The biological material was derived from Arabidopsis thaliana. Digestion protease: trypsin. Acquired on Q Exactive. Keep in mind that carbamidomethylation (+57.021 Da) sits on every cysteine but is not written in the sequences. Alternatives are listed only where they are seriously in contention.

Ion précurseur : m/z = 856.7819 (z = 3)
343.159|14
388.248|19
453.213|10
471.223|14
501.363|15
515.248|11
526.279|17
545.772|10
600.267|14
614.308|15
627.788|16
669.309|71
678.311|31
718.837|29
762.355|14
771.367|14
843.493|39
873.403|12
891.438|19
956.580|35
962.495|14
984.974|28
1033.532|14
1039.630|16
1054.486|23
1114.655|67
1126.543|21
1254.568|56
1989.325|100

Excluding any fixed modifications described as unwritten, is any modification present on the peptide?
No, none to report.

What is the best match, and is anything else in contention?
1) SPSQAEKYYAETVSALNEVLAKLG, 99%

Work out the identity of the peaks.
y4	388.248
y8	843.493
y9	956.580
y11	1114.655
b5	471.223
b6	600.267
b8	891.438
b9	1054.486
b11	1254.568
b11²⁺	627.788
b12²⁺	678.311
b14²⁺	771.367
b18²⁺	984.974
b21²⁺	1126.543
b5-H2O	453.213
b8-H2O	873.403
b12-H2O²⁺	669.309
b13-H2O²⁺	718.837
b14-H2O²⁺	762.355

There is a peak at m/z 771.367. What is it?
The peak at m/z 771.367 is the ion b14²⁺, which here means the first 14 residues (SPSQAEKYYAETVS), charge 2+.